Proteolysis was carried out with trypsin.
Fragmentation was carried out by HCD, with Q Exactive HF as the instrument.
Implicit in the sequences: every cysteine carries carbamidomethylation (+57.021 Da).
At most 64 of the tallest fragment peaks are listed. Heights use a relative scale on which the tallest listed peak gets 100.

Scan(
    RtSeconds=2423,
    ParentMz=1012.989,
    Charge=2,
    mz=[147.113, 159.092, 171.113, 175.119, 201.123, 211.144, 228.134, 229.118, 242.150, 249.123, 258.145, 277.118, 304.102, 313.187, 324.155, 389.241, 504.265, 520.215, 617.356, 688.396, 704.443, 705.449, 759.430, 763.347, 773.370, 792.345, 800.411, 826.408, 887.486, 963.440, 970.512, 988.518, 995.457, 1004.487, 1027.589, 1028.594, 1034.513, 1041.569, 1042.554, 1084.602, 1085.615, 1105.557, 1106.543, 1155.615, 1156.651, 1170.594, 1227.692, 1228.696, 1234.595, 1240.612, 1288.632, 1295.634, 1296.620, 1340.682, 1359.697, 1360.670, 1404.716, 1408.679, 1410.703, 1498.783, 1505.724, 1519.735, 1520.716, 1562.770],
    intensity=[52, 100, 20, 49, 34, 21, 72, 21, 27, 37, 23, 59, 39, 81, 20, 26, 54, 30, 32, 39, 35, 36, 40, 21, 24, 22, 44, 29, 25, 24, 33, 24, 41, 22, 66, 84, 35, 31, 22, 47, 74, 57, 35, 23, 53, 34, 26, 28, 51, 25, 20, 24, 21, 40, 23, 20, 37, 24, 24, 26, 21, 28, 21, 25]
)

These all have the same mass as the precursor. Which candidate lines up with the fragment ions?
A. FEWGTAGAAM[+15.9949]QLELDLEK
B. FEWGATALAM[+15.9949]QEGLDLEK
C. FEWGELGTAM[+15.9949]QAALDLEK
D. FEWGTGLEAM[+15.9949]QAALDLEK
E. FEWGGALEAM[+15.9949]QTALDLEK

FEWGTGLEAM[+15.9949]QAALDLEK, labeled D.

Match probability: 99%
Annotation:
mz,ion
147.11,y(1)
159.09,Imm-W
249.12,a(2)
258.15,y(2)-H2O
277.12,b(2)
389.24,y(3)
504.27,y(4)
520.22,b(4)
617.36,y(5)
688.40,y(6)
759.43,y(7)
773.37,b(7)-H2O
887.49,y(8)
1004.49,prec-NH3++
1034.51,y(9)
1105.56,y(10)
1170.59,y(11)-CH4SO
1234.60,y(11)
1404.72,y(13)
1498.78,y(15)-CH4SO
1505.72,y(14)
1562.77,y(15)